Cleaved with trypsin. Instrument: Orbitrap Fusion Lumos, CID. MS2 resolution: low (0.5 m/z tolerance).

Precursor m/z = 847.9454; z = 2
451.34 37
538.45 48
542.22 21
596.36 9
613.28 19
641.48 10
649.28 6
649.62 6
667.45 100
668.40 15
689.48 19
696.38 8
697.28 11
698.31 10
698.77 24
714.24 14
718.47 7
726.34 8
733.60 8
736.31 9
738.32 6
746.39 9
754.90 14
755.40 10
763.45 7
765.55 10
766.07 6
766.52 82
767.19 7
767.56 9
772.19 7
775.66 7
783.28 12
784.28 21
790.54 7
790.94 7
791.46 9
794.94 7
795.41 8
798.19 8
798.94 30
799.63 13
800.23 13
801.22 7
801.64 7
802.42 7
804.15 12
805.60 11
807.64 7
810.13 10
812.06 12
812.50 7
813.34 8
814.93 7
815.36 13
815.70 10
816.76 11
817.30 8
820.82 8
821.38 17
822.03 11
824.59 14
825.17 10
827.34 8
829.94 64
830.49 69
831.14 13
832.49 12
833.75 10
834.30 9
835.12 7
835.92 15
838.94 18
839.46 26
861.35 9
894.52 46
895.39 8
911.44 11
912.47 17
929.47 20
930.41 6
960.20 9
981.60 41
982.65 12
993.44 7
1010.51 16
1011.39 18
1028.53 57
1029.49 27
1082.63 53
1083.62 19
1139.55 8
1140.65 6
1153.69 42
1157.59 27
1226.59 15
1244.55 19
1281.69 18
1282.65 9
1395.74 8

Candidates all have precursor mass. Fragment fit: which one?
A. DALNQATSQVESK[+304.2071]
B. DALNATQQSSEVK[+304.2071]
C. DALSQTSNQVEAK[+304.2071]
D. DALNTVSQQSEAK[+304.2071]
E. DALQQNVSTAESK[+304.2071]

Final answer: A, DALNQATSQVESK[+304.2071]. Series b and y, matched ions: 22 for A, 12 for B, 7 for C, 9 for D and 13 for E.

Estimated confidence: confident
Annotation: 667.45 -> y3; 766.52 -> y4; 1028.53 -> b10; 1082.63 -> y7; 538.45 -> y2; 894.52 -> y5; 1153.69 -> y8; 981.60 -> y6; 451.34 -> y1; 1157.59 -> b11; 1029.49 -> b10 13C; 542.22 -> b5; 929.47 -> b9; 613.28 -> b6; 1244.55 -> b12; 1083.62 -> y7 13C; 1281.69 -> y9; 838.94 -> prec-18^2; 912.47 -> b9-17; 1010.51 -> b10-18; 668.40 -> y3 13C; 1226.59 -> b12-18; 754.90 -> y11^2; 982.65 -> y6 13C; 911.44 -> b9-18; 641.48 -> y9^2; 1282.65 -> y9 13C; 1139.55 -> b11-18; 696.38 -> b7-18; 1395.74 -> y10; 895.39 -> y5 13C; 790.54 -> y12^2; 930.41 -> b9 13C